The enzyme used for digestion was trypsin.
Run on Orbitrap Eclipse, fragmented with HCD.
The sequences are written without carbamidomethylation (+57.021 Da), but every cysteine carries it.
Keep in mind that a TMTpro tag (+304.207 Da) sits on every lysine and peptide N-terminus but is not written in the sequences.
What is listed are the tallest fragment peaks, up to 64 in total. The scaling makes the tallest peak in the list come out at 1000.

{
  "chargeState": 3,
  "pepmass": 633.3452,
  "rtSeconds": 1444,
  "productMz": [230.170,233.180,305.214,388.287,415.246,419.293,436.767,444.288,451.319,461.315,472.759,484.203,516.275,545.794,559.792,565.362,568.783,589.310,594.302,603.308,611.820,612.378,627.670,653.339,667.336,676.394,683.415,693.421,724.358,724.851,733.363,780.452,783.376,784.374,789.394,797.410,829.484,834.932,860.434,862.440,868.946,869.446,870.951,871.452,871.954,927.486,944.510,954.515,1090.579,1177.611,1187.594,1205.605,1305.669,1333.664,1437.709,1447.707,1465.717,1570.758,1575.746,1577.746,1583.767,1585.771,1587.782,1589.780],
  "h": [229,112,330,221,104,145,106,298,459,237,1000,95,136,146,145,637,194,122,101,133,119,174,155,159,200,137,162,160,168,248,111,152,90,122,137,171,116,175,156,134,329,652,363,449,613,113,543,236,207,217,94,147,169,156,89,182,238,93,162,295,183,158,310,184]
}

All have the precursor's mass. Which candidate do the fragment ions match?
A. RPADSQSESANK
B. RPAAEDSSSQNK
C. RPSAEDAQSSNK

B, namely RPAAEDSSSQNK. For the b and y ions, the match counts are 8 for A, 19 for B and 9 for C.

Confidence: 99%
Fragment annotation:
- y1, 451.319
- y2, 565.362
- y3, 693.421
- y4, 780.452
- y6, 954.515
- y11, 1437.709
- b1, 461.315
- b5, 829.484
- b5^2+, 415.246
- b6, 944.510
- b6^2+, 472.759
- b7^2+, 516.275
- b8^2+, 559.792
- b9, 1205.605
- b9^2+, 603.308
- b10, 1333.664
- b10^2+, 667.336
- b11, 1447.707
- b11^2+, 724.358
- y3-NH3, 676.394
- b3-NH3, 612.378
- b4-NH3, 683.415
- b6-NH3, 927.486
- b9-H2O, 1187.594
- b9-H2O^2+, 594.302
- a9, 1177.611
- a10, 1305.669
- prec-NH3^3+, 627.670
- int PAAED, 484.203
- whole tag, 305.214